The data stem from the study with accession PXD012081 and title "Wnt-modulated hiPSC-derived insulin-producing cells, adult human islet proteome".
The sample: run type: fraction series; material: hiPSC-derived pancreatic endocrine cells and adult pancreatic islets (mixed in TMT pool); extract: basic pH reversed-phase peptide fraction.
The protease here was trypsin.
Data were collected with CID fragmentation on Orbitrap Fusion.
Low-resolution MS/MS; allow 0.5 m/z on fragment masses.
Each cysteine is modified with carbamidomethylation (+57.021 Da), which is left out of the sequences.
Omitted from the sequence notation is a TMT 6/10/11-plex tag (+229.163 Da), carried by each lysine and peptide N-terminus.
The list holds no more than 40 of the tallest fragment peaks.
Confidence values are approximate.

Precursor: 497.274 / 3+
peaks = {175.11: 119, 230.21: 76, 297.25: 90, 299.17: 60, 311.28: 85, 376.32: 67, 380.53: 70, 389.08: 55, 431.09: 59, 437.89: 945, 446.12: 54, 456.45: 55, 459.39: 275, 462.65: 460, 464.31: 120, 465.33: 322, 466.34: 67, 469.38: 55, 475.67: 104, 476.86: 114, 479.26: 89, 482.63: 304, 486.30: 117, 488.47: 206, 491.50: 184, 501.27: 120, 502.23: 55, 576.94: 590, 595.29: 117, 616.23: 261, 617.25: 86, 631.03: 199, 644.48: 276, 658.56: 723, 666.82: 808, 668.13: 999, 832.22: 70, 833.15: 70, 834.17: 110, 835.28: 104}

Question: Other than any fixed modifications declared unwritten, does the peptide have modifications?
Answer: Nope.

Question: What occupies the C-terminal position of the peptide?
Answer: Arginine [R].

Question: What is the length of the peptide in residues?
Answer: The peptide is 8 residues long.

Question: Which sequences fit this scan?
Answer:
1. ATKDDYYR, probability 99%

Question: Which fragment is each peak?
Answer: y1 at 175.11; b3(2+) at 380.53; b4(2+) at 437.89; b5-18(2+) at 486.30; prec-18(3+) at 491.50; y3 at 501.27; y3 M+1 at 502.23; b6(2+) at 576.94; y7(2+) at 595.29; y4 at 616.23; y4 M+1 at 617.25; b7(2+) at 658.56

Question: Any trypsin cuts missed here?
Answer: No cut occurred after K3, so the count is 1.

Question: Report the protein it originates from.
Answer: Cystatin-SN (CST1, P01037), residues 58 to 65.

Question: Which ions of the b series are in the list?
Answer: b3, b4, b6 and b7.

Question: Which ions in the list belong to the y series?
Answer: y1, y3, y4 and y7.